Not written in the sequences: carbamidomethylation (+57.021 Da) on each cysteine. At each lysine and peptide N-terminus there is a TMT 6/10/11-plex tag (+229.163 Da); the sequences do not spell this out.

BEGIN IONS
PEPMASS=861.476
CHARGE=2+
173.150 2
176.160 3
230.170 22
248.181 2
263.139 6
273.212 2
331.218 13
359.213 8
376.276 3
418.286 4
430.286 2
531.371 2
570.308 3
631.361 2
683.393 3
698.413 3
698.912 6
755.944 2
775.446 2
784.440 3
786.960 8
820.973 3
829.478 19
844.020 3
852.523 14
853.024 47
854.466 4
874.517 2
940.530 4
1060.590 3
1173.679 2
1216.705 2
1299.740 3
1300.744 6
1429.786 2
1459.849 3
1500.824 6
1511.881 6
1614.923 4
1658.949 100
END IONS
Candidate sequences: {"EM[Oxidation]GALTVGVVTRPF": 0.80}
Observed mass: 1720.937 Da
Assigned peaks: 263.139 y2+ | 775.446 y7+ | 874.517 y8+ | 1216.705 y12+ | 359.213 b1+ | 1299.740 y13-CH4SO+ | 570.308 b4-CH4SO+ | 683.393 b5-CH4SO+ | 784.440 b6-CH4SO+ | 940.530 b8-CH4SO+ | 331.218 a1+ | 829.478 parent-CH4SO++ | 230.170 tag ion

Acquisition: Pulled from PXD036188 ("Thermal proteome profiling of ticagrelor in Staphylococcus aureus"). Material from Staphylococcus aureus was analysed. The sample: tmt mix: ticagrelor doses and temperatures (2D thermal proteome profiling). The sample was digested using trypsin. MS instrument: Q Exactive.